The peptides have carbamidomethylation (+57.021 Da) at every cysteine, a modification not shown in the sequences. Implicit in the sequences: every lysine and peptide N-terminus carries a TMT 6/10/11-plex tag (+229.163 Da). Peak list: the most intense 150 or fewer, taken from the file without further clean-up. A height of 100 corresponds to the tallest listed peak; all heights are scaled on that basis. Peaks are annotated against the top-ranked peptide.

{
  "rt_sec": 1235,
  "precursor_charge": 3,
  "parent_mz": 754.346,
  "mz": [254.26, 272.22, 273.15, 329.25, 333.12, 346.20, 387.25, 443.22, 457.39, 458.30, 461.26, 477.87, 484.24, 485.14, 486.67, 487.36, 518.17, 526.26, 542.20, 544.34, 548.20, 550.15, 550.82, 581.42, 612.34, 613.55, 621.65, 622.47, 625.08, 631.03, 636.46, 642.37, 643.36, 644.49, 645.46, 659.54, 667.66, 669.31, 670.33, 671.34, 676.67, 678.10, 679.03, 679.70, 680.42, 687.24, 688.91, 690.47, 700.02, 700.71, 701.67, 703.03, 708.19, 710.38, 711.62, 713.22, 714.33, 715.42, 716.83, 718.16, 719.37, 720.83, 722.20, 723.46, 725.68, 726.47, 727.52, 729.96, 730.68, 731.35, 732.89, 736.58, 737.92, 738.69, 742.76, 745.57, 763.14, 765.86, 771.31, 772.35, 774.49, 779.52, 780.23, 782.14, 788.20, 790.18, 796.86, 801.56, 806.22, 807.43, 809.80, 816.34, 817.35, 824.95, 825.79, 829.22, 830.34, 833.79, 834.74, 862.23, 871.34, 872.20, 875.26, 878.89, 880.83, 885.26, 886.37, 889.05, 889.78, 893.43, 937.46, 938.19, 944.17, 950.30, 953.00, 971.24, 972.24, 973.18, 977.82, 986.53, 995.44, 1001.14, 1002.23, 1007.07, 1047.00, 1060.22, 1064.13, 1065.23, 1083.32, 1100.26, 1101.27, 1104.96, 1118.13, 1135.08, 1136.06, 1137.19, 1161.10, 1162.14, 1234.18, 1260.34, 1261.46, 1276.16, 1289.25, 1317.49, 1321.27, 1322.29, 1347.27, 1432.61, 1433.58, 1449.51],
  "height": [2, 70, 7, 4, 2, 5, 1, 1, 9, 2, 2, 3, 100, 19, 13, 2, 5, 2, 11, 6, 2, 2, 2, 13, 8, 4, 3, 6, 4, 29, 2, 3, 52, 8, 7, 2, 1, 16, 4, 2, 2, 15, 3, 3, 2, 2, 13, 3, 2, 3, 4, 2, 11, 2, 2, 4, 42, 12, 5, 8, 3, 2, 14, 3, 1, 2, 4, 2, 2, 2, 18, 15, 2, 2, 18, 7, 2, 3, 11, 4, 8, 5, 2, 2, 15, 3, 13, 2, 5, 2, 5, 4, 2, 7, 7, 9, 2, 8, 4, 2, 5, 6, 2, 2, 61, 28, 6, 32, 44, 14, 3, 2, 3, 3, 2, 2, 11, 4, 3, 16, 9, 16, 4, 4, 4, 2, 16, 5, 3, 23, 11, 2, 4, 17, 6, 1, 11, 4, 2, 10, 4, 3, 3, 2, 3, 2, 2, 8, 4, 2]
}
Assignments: y2 272.22, y4 484.24, y5 612.34, y6 669.31, y7 829.22, y9 1001.14, y10^2+ 581.42, y12^2+ 688.91, y15^2+ 809.80, b1 329.25, b2 457.39, b3 544.34, b4 643.36, b5 714.33, b6 771.31, b7 885.26, b8 972.24, b8^2+ 486.67, b10 1260.34, b10^2+ 631.03, b12 1432.61, b13^2+ 796.86, b15^2+ 889.78, b17^2+ 995.44, b17-H2O^2+ 986.53, b2 isotope 458.30, y4 isotope 485.14, b4 isotope 644.49, y6 isotope 670.33, b5 isotope 715.42, b6 isotope 772.35, y7 isotope 830.34, b7 isotope 886.37, b8 isotope 973.18, y9 isotope 1002.23, b10 isotope 1261.46, b12 isotope 1433.58
Assignment: VQSVAGNSQCGDCGQPDPR [99%]
Modified residues: only the fixed ones; Monoisotopic mass: 2260.0164 Da; Matched intensity: 51%; Bonds covered: 15 of 18; Protein: Arf-GAP with coiled-coil, ANK repeat and PH domain-containing protein 3 (ACAP3, Q96P50); Precursor neutral mass: 2260.016 Da

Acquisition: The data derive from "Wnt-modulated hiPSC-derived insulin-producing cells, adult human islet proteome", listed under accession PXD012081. Species: Homo sapiens. Recorded for this sample: run type: fraction series; material: hiPSC-derived pancreatic endocrine cells and adult pancreatic islets (mixed in TMT pool); extract: basic pH reversed-phase peptide fraction. Peptides were produced with trypsin as the protease. Spectra were recorded on Orbitrap Fusion using CID fragmentation. MS2 resolution: low (0.5 m/z tolerance).